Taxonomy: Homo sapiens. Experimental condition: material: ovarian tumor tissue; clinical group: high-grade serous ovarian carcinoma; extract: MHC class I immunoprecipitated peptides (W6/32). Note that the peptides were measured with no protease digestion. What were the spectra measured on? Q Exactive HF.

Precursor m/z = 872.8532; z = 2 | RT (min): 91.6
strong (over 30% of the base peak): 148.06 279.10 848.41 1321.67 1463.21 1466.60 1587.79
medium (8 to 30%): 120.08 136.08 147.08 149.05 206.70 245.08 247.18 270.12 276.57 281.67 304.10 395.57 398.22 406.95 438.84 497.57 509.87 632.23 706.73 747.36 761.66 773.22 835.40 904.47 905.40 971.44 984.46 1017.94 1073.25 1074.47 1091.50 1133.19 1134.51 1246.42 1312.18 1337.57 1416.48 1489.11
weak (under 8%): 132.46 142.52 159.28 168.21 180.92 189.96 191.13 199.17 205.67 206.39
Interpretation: FLHWYTGEGMDEME
ID confidence: 99%
Lower-ranked matches: none found
Chemical formula: C78H105N17O25S2 | Monoisotopic mass: 1743.6909 Da | Precursor mass error: +0.5 ppm | Explained intensity: 33% | Bond coverage: 7 of 13 | Order not fixed by the main ion series: F1-H3, W4-Y5, G7-G9, M10-D11
Ion assignments: 120.08: imm F, 136.08: imm Y, 148.06: y1, 279.10: y2, 304.10: GMD internal, 398.22: b3, 747.36: b5, 848.41: b6, 1091.50: b9, 1337.57: b11, 1466.60: b12